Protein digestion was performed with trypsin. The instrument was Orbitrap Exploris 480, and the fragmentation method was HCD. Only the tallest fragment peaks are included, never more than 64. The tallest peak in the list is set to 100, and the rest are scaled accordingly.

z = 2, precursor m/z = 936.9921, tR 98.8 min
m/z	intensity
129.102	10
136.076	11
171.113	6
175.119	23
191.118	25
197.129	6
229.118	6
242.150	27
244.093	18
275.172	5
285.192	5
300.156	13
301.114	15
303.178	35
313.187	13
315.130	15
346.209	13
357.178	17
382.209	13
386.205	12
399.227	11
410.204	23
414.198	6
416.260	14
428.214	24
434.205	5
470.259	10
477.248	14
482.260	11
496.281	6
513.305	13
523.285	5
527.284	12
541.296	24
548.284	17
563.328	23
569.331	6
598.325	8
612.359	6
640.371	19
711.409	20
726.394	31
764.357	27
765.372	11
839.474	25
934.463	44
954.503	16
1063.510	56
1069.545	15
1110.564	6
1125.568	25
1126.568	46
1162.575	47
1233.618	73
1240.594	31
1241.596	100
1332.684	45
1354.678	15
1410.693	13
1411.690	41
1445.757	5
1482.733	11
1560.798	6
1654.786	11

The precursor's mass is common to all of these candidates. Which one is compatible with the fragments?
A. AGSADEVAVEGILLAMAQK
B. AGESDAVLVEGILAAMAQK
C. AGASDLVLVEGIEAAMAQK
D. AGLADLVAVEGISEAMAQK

D fits best. Matching b and y ions: 4 for A, 4 for B, 4 for C and 18 for D.

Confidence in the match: very strong, 99%
Fragment ions: 1233.618 y12, 1063.510 y10, 1162.575 y11, 1332.684 y13, 934.463 y9, 764.357 y7, 242.150 b3, 428.214 b5, 541.296 b6, 410.204 b5-18, 711.409 b8, 640.371 b7, 548.284 y5, 357.178 internal GLAD, 477.248 y4, 300.156 internal LAD, 313.187 b4, 346.209 y3, 513.305 a6, 129.102 y1-18, 171.113 internal GL, 229.118 internal DL, 1560.798 y15, 523.285 b6-18, 1445.757 y14, 285.192 a4, 275.172 y2